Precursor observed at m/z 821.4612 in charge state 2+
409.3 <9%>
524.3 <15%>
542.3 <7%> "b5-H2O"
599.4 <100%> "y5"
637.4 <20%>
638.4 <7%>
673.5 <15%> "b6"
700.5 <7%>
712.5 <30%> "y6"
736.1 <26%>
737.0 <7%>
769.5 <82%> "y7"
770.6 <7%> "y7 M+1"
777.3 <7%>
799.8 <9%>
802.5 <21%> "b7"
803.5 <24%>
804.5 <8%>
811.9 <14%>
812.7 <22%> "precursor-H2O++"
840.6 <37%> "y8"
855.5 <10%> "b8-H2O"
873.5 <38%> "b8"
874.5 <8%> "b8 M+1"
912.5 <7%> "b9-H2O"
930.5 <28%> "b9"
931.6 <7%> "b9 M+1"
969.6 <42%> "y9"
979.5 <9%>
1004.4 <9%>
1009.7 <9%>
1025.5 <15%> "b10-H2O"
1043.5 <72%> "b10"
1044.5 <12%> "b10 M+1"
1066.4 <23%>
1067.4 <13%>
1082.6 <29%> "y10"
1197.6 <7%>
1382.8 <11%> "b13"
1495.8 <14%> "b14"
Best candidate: MVESLLEAGLPEIIK
Certainty: very strong, 99%
Alternatives: none close
Modified residues: none | Molecular formula: C74H128N16O23S | Monoisotopic mass: 1640.9059 Da | Cleavages seen: 8 of 14 | Neutral mass: 1640.908 Da | Stretches of unproven order: M1-L5, P11-I13

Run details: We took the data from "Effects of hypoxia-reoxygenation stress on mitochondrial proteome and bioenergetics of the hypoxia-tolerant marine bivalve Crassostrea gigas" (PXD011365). The sample was taken from Magallana gigas. The sample: material: gill mitochondria; extract: phosphoprotein-enriched mitochondrial proteins. The proteins underwent trypsin digestion. Fragmentation: CID. MS2 resolution: low (0.5 m/z tolerance).